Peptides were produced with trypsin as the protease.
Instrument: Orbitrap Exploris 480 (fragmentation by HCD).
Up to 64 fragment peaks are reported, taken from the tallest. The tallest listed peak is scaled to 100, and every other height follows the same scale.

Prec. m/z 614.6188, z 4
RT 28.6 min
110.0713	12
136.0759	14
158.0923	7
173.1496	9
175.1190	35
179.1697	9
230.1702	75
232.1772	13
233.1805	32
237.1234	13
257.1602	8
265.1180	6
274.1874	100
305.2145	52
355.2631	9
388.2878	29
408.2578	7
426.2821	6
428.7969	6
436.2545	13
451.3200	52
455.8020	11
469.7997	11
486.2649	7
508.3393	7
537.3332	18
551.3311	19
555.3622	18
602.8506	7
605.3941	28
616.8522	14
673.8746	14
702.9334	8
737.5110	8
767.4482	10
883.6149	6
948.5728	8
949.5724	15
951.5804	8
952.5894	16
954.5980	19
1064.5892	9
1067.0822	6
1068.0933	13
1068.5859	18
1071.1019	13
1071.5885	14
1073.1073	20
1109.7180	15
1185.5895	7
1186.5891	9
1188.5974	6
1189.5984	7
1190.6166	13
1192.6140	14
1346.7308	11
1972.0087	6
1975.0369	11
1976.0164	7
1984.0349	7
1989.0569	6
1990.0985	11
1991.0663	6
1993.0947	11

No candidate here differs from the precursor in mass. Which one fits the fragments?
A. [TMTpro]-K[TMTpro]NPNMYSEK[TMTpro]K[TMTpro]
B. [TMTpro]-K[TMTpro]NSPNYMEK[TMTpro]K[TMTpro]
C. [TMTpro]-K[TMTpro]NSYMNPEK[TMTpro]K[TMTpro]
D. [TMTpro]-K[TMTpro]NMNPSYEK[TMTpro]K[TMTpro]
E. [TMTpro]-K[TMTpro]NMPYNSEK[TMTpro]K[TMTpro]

[TMTpro]-K[TMTpro]NSYMNPEK[TMTpro]K[TMTpro] (C). Compare the matched b and y ions: 4 for A, 6 for B, 11 for C, 4 for D and 4 for E.

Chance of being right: 99%
Peak identities: 136.0759 imm. Y | 305.2145 whole tag | 426.2821 b2^2 | 451.3200 y1 | 469.7997 b3^2 | 551.3311 b4^2 | 555.3622 y4^2 | 616.8522 b5^2 | 673.8746 b6^2 | 737.5110 b1 | 883.6149 y2 | 1109.7180 y4 | 1346.7308 b6